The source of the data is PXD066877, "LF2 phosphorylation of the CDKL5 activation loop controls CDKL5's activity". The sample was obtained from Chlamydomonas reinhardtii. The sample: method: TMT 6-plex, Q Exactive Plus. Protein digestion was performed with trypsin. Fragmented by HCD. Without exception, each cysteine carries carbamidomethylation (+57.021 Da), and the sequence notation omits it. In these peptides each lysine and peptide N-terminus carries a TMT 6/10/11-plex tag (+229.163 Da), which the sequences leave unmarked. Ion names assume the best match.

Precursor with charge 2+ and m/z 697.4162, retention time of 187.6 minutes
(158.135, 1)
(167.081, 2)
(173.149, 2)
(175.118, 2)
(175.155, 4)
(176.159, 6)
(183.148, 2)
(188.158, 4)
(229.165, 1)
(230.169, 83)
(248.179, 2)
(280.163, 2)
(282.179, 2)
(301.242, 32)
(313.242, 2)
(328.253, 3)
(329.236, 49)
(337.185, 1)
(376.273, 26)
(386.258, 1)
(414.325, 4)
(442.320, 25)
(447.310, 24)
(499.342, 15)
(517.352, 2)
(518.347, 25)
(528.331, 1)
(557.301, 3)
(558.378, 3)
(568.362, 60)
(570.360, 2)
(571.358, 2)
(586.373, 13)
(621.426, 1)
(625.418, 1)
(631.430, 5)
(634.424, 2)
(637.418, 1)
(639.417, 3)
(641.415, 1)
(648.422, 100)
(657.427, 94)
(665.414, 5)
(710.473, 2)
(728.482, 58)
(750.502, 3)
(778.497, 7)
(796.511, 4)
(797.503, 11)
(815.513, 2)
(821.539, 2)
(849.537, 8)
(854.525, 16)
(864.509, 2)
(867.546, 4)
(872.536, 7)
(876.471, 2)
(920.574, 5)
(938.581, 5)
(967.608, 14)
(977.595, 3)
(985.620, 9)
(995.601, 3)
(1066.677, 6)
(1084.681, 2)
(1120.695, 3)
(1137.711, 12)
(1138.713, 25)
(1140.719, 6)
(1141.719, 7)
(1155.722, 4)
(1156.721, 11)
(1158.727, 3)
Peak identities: 376.273 -> y1 +K, 447.310 -> y2 +A, 518.347 -> y3 +A, 631.430 -> y4 +L, 728.482 -> y5 +P, 329.236 -> b1 +V, 442.320 -> b2 +L, 499.342 -> b3 +G, 876.471 -> b6 +S[Phospho]PL, 797.503 -> y6-H3PO4, 854.525 -> y7-H3PO4, 967.608 -> y8-H3PO4, 568.362 -> b4-H3PO4, 665.414 -> b5-H3PO4, 778.497 -> b6-H3PO4, 849.537 -> b7-H3PO4, 920.574 -> b8-H3PO4, 301.242 -> a1, 414.325 -> a2, 648.422 -> parent-H3PO4²⁺, 282.179 -> internal PLA, 230.169 -> whole tag
First choice: VLGS[Phospho]PLAAK
Posterior probability: 99%
Competing matches: n/a
PTMs: phosphorylation on S4 | Precursor error: +2.2 ppm | Bonds covered: 8 of 8 | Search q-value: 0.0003 | From protein: Uncharacterized protein (CHLRE_10g457850v5, A8I0R8) | Protein positions: 194-202 | Organism: Chlamydomonas reinhardtii | Neutral mass: 1392.818 Da | Order not shown by the fragments: none